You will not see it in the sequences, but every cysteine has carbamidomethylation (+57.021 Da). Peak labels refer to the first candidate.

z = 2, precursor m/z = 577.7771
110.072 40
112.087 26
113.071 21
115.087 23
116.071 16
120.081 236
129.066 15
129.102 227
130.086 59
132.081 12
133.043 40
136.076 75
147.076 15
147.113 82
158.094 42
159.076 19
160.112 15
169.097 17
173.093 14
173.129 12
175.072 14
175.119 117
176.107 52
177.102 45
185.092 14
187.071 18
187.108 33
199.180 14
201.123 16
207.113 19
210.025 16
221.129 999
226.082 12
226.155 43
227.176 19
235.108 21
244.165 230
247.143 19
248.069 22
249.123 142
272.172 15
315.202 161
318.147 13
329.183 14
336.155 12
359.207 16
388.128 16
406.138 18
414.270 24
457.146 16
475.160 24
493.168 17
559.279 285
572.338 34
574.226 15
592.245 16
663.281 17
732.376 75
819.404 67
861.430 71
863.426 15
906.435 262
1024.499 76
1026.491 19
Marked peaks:
| m/z | ion |
|---|---|
| 147.113 | y1 +K |
| 244.165 | y2 +P |
| 315.202 | y3 +A |
| 414.270 | y4 +V |
| 572.338 | y6 +SA |
| 732.376 | y7 +C |
| 819.404 | y8 +S |
| 906.435 | y9 +S |
| 249.123 | b2 +TF |
| 336.155 | b3 +S |
| 129.102 | y1-H2O |
| 130.086 | y1-NH3 |
| 226.155 | y2-H2O |
| 318.147 | b3-H2O |
| 221.129 | a2 |
| 147.076 | SS-CO internal |
| 159.076 | SA internal |
| 169.097 | AP internal |
| 175.072 | SS internal |
| 207.113 | FS-CO internal |
| 235.108 | FS internal |
| 248.069 | SC internal |
| 329.183 | SAVA internal |
| 406.138 | SCSA internal |
| 120.081 | immonium F |
| 133.043 | immonium C(cam) |
Shortlist:
  TFSSCSAVAPK (very strong)
Mods: only the fixed ones
Chemical formula: C49H79N13O17S
Mass error: -3.6 ppm
Intensity explained: 69%
Backbone bonds with an ion: 8 of 10
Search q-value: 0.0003
Neutral mass: 1153.540 Da
Residues the ladder does not order: T1-F2, S6-A7

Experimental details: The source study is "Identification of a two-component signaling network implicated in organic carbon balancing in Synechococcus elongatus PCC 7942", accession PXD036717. Taxon: Synechococcus elongatus PCC 7942 = FACHB-805. Experimental condition: strain: PCC 7942; material: cells; genotype: sucrose export strain (CscB-SPS); extract: streptavidin-enriched biotinylated proteins; comparison: RpaA-APEX2 bait versus parent strain without fusion. The peptides result from digestion with trypsin. These spectra were measured on Q Exactive. These are deconvoluted peaks, so an ion of higher charge, the precursor included, can appear at its 1+ m/z.